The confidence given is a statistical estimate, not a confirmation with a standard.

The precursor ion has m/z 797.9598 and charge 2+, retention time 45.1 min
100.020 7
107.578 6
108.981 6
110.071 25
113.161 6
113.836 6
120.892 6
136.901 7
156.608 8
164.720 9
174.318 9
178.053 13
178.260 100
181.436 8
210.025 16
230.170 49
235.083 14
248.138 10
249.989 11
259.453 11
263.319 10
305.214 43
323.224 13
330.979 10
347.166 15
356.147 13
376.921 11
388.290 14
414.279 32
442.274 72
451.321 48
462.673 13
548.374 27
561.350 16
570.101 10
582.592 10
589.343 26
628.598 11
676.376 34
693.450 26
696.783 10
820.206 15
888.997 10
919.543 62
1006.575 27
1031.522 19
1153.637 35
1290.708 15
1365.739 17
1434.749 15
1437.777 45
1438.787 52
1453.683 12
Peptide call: (tmtpro)-HFSPEELK(tmtpro) (prob. 98%)
PTMs: a TMTpro tag on the N-terminus and a TMTpro tag on K8
Formula: C61[13C]14H117N13[15N]4O20
Mass error: +2.4 ppm
Explained intensity: 43%
Bonds covered: 6 of 7
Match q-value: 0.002
Protein's organism: Mus musculus
Measured neutral mass: 1593.905 Da
Assigned peaks: immonium H 110.071 | whole tag 305.214 | int(PEE) 356.147 | a1 414.279 | b1 442.274 | y1 451.321 | a2 561.350 | b2 589.343 | b3 676.376 | y3 693.450 | y5 919.543 | y6 1006.575 | b6 1031.522 | y7 1153.637

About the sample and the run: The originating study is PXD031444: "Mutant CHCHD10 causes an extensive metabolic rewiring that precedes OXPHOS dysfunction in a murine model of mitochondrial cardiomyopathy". Taxonomy: Mus musculus. Sample details: material: heart. Digestion of the proteins employed trypsin. The fragmentation method was HCD, and the measurements were made on Orbitrap Fusion Lumos.